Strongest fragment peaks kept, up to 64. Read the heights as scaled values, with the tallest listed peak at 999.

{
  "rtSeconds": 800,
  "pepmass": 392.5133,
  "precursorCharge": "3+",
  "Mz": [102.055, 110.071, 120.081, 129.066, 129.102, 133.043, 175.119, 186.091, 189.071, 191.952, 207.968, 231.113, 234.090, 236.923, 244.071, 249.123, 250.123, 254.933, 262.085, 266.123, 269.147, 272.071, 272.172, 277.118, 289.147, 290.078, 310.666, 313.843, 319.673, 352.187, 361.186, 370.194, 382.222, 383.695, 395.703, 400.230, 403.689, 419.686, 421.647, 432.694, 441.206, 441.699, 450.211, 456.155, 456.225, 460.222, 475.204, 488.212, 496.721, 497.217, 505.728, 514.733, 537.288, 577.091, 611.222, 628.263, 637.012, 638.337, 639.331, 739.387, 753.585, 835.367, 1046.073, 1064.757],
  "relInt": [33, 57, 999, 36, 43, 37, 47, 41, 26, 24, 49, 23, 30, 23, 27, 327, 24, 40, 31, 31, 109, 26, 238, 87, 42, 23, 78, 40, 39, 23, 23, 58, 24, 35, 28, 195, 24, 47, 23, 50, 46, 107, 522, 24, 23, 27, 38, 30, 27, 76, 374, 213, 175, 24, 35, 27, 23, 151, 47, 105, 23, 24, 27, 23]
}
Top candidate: FEC[Carbamidomethyl]TTHQPR
Chance of being right: 99%
Modified residues: carbamidomethylation on C3 | Calculated mass: 1174.5189 Da | Explained intensity: 78% | Measured neutral mass: 1174.518 Da
Annotation:
175.119 → y1
272.172 → y2
400.230 → y3
537.288 → y4
269.147 → y4^2+
638.337 → y5
319.673 → y5^2+
739.387 → y6
370.194 → y6^2+
450.211 → y7^2+
514.733 → y8^2+
277.118 → b2
382.222 → y3-18
310.666 → y5-18^2+
361.186 → y6-18^2+
441.206 → y7-18^2+
441.699 → y7-17^2+
505.728 → y8-18^2+
249.123 → a2
234.090 → int. C[Carbamidomethyl]T-28
262.085 → int. C[Carbamidomethyl]T
266.123 → int. HQ
272.071 → int. EC[Carbamidomethyl]-18
290.078 → int. EC[Carbamidomethyl]
102.055 → imm E
110.071 → imm H
120.081 → imm F
133.043 → imm C(cam)

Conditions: Recorded for this sample: run type: standard. MS/MS fragmentation: HCD. The peptides are synthetic standards.